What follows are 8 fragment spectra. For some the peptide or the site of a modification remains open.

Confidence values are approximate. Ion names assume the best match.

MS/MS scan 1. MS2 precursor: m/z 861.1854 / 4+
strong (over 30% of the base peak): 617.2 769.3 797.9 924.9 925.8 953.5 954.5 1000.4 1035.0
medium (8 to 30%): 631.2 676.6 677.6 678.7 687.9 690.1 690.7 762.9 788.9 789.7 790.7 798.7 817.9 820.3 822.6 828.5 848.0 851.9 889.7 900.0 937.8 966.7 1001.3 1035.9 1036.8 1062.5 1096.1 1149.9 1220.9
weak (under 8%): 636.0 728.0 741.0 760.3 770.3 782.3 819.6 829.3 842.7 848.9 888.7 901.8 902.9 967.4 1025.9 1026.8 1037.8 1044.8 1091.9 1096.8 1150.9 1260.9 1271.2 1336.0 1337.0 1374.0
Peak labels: y14+++ = 617.2; b11++ = 631.2; y11++ = 762.9; b13++ = 769.3; b14++ = 797.9; y20+++ = 848.0; y21+++ = 900.0; y14++ = 924.9; y22+++ = 937.8; y15++ = 953.5; y23+++ = 966.7; y24+++ = 1000.4; y16++ = 1035.0; y25+++ = 1062.5; y26+++ = 1096.1; y20++ = 1271.2
Best match: GVTWTSIRPVYIYGPLNYN(+0.98)PVEEWFFHR (confidence 0.70); alternatively GVTWTSIRPVYIYGPLN(+0.98)YNPVEEWFFHR (confidence 0.10)
Neutral mass: 3440.712 Da

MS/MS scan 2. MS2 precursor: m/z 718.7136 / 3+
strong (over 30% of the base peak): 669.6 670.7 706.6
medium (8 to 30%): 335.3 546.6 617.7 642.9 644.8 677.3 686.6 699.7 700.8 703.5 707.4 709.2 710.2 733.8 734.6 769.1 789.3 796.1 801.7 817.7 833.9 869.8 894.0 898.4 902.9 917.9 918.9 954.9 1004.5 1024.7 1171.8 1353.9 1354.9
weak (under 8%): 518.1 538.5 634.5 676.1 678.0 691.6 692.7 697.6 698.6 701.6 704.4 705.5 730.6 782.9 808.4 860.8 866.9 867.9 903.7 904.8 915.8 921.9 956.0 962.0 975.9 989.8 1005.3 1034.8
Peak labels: b5 = 538.5; b11++ = 642.9; y6 = 669.6; y6 isotope = 670.7; b12++ = 686.6; y8 = 869.8; b9 = 1024.7; b10 = 1171.8; b12-H2O = 1353.9; b12-H2O isotope = 1354.9
Best match: GFYGIEEEVFLSLPVQLGR picked at isotope +1 (confidence 0.80)
Neutral mass: 2153.119 Da (M+1 peak)

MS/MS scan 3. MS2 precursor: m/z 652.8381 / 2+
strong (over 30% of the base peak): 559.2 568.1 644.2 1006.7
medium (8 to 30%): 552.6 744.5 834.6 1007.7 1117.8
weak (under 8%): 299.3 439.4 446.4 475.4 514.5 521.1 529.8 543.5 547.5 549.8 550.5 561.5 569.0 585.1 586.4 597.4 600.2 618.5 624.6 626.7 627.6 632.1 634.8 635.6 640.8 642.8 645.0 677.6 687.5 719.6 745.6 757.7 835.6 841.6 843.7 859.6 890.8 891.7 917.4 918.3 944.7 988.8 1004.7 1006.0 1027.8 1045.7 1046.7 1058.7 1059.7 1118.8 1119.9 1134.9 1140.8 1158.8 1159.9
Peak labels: b3 = 299.3; y4 = 446.4; y5 = 547.5; y11-H2O++ = 559.2; y11++ = 568.1; b6 = 586.4; y6 = 618.5; precursor-H2O++ = 644.2; b7 = 687.5; y7 = 719.6; y8 = 834.6; y8 isotope = 835.6; b9-H2O = 841.6; b9 = 859.6; y9 = 891.7; y10-H2O = 988.8; y10 = 1006.7; y10 isotope = 1007.7; b11 = 1045.7; b11 isotope = 1046.7; y11-NH3 = 1117.8; y11-NH3 isotope = 1118.8; b12-H2O = 1140.8; b12 = 1158.8; b12 isotope = 1159.9
Best match: GLQN(+0.98)GDTATSVIK (confidence 0.99)
Calculated mass: 1303.6620 Da; Cleavages seen: 10 of 12; Neutral mass: 1303.662 Da

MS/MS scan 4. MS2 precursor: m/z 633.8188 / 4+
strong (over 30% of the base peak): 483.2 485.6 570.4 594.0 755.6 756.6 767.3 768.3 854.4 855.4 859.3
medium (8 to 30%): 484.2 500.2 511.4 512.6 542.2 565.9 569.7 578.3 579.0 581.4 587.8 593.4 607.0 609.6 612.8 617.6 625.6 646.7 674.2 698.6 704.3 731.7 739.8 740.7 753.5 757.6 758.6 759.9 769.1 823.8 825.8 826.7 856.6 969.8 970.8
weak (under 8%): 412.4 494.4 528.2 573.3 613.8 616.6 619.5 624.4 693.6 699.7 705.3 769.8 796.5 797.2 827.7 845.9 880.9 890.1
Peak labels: none
Best match: unknown
Neutral mass: 2531.246 Da

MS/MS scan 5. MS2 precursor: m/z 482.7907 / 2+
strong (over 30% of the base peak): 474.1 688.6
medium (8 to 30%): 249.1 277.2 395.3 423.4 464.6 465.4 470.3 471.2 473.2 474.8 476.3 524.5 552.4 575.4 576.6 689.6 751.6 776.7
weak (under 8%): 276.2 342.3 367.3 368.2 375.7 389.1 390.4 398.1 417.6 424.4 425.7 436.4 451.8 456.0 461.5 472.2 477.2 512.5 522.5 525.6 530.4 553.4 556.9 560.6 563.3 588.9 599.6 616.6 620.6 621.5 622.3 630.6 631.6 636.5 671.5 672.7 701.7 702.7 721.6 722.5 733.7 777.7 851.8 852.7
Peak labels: a2 = 249.1; y3 = 276.2; b2 = 277.2; b3 = 390.4; precursor-H2O++ = 474.1; y5 = 476.3; y5 isotope = 477.2; y6 = 575.4; y6 isotope = 576.6; b6-H2O = 671.5; y7 = 688.6; b7 = 776.7; b7 isotope = 777.7
Best match: YIIVTVSLG (confidence 0.90)
Calculated mass: 963.5641 Da; Cleavages seen: 5 of 8; Neutral mass: 963.567 Da

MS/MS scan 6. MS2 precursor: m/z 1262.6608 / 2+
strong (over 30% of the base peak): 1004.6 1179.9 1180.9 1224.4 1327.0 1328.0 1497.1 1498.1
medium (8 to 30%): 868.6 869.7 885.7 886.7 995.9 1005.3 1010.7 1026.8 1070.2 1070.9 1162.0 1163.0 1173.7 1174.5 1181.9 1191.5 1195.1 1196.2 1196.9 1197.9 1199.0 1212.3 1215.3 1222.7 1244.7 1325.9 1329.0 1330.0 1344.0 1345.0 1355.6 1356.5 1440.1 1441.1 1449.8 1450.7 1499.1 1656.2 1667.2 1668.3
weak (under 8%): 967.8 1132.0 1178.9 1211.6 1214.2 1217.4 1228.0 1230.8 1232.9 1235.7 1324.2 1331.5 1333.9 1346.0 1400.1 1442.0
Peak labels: y8 = 868.6; y9 = 967.8; y19++ = 1004.6; b10-NH3 = 1010.7; y11 = 1179.9; y11 isotope = 1180.9; y12 = 1327.0; b13-NH3 = 1328.0; b13-NH3 isotope = 1329.0; b13 = 1345.0; b13 isotope = 1346.0; y13 = 1440.1; y14 = 1497.1; y14 isotope = 1498.1; b16 = 1656.2; y16 = 1667.2; y16 isotope = 1668.3
Best match: TVLAMPEN(+0.98)GIGLFPDVGFAYIAAR picked at isotope +1 (confidence 0.60); alternatively TVLAMPENGIGLFPDVGFAYIAAR picked at isotope +2 (confidence 0.05)
Neutral mass: 2523.307 Da (M+1 peak)

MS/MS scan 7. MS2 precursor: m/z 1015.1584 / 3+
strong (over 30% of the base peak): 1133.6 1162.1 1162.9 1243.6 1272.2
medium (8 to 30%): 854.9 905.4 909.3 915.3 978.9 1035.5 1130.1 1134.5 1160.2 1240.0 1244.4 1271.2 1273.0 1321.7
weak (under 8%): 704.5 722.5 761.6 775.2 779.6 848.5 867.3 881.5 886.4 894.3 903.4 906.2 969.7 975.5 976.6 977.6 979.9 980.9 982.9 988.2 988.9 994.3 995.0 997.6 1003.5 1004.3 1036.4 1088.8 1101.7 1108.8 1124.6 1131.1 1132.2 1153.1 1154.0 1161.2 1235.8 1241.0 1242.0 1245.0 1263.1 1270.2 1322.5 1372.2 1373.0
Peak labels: none
Best match: none found
Neutral mass: 3042.453 Da

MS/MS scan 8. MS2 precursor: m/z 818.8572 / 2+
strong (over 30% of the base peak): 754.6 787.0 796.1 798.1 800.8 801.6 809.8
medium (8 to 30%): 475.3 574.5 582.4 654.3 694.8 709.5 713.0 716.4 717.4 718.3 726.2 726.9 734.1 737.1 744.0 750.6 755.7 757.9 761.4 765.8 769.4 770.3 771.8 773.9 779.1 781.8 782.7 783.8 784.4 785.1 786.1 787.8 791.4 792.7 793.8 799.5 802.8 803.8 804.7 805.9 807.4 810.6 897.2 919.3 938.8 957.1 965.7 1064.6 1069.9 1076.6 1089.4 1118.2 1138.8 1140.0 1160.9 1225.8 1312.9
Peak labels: precursor-H2O++ = 809.8
Best match: ADHSMEEQTM(+15.99)EIAK picked at isotope +1 (confidence 0.25)
Neutral mass: 1635.700 Da (M+1 peak)

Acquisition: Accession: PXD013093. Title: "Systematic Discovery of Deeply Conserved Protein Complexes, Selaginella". The sample was prepared from Selaginella moellendorffii. Peptides were generated by digestion with trypsin. The measurements were made on Orbitrap Fusion Lumos. The fragment scans are low resolution (about ±0.5 m/z).